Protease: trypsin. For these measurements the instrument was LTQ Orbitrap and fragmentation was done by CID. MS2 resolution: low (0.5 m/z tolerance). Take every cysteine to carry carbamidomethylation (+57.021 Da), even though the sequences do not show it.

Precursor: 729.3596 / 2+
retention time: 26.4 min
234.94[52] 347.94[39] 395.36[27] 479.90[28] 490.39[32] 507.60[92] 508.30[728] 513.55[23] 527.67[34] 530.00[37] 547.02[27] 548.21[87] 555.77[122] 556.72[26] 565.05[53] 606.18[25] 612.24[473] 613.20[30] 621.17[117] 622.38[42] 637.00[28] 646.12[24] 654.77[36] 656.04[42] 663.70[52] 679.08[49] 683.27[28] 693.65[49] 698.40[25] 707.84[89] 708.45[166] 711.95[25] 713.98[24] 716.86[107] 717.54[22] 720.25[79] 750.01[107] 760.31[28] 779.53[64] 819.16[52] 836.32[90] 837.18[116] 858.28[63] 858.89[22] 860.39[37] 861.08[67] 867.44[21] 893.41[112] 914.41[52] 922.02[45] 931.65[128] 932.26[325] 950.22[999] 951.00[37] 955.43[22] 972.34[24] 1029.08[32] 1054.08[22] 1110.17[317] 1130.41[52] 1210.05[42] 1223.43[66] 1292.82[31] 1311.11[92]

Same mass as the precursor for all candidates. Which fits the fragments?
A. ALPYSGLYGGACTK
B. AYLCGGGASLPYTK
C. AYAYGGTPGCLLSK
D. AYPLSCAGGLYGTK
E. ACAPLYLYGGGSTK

B; AYLCGGGASLPYTK. In terms of matched b and y ions, the counts are 5 for A, 19 for B, 6 for C, 7 for D and 4 for E.

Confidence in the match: 0.99
Annotation:
621.17: y_5
708.45: y_6
836.32: y_8
893.41: y_9
1110.17: y_11
555.77: y_11++
1223.43: y_12
612.24: y_12++
693.65: y_13++
234.94: b_2
347.94: b_3
565.05: b_5
679.08: b_7
750.01: b_8
837.18: b_9
547.02: b_5-H2O
932.26: b_10-H2O
508.30: y_4 or b_4
950.22: y_10 or b_10
720.25: prec-H2O++